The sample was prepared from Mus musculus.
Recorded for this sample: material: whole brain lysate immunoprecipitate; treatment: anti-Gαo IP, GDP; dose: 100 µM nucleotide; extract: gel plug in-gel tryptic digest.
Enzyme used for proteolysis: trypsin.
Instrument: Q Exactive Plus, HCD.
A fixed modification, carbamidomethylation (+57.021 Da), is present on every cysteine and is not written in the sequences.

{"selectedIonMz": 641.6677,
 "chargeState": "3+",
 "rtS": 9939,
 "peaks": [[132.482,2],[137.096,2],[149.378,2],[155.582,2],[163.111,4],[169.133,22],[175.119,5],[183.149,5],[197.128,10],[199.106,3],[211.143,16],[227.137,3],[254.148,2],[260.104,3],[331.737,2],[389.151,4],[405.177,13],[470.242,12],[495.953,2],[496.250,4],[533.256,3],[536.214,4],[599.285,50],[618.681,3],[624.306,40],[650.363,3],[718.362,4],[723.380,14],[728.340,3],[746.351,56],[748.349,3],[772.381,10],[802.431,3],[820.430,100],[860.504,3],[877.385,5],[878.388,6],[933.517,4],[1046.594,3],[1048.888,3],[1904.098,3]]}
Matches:
* (+26)-LAMQEFMILPVGASSFR (0.90)
Calculated monoisotopic mass: 1921.9794 Da
Mass error: +1.0 ppm
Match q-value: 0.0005
Peak assignments:
int PV-CO	169.133
y1	175.119
a2	183.149
int PV	197.128
b2	211.143
int PVG	254.148
int MQ	260.104
int MQE	389.151
int QEF	405.177
b4	470.242
y4	496.250
int MQEF	536.214
b5	599.285
y6	624.306
y13-H2O^2+	718.362
y7	723.380
b6-H2O	728.340
b6	746.351
y8	820.430
b7	877.385
b7 13C	878.388
y9	933.517
y10	1046.594